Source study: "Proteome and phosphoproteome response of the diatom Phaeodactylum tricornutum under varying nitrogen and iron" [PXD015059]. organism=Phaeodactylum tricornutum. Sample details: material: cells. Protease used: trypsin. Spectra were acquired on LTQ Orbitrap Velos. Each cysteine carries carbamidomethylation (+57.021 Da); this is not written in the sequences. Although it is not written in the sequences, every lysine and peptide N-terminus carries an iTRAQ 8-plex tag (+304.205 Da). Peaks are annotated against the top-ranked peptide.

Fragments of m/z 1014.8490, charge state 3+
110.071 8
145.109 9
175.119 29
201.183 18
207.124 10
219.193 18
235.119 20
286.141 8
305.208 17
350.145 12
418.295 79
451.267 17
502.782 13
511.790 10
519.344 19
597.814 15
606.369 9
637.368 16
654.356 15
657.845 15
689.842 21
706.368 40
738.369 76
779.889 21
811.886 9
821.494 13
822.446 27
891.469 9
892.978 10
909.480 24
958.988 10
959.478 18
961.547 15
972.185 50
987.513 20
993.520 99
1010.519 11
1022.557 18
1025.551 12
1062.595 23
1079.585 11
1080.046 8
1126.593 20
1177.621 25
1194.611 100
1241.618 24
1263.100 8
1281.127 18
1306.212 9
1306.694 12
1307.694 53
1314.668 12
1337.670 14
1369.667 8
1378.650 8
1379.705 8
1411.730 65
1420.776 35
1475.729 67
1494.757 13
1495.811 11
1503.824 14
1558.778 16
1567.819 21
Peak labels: 110.07 [imm. H], 175.12 [y(1)], 207.12 [int(PH-CO)], 235.12 [int(PH)], 286.14 [int(LGD)], 350.15 [int(PHD)], 418.30 [b(1)], 451.27 [y(3)], 519.34 [b(2)], 606.37 [b(3)], 637.37 [y(5)], 657.85 [y(12)-CH4SO++], 689.84 [y(12)++], 706.37 [y(13)-CH4SO++], 738.37 [y(13)++], 779.89 [y(14)-CH4SO++], 811.89 [y(14)++], 821.49 [y(7)], 822.45 [b(5)], 891.47 [b(6)-H2O], 909.48 [b(6)], 958.99 [b(15)++], 961.55 [y(9)-CH4SO], 993.52 [precursor-CH4SO+++], 1022.56 [b(7)], 1025.55 [y(9)], 1062.60 [y(10)-CH4SO], 1079.59 [b(8)], 1126.59 [y(10)], 1177.62 [y(11)-CH4SO], 1194.61 [b(9)], 1241.62 [y(11)], 1307.69 [b(10)], 1411.73 [y(13)-CH4SO], 1420.78 [b(11)], 1475.73 [y(13)], 1503.82 [b(12)-CH4SO], 1567.82 [b(12)]
Putative IDs:
- LTSSESLGDLIM(ox)PHDTGM(ox)ALSVYLR	confident
Mods: oxidation on M12 and oxidation on M18; Calculated monoisotopic mass: 3041.5356 Da; Error: -3.4 ppm; Share of listed intensity explained: 75%; Cleavages seen: 19 of 24; Protein match: Clathrin heavy chain linker core motif domain-containing protein (PTTT1_LOCUS16091, A0A8J9S407); Protein positions: 442-466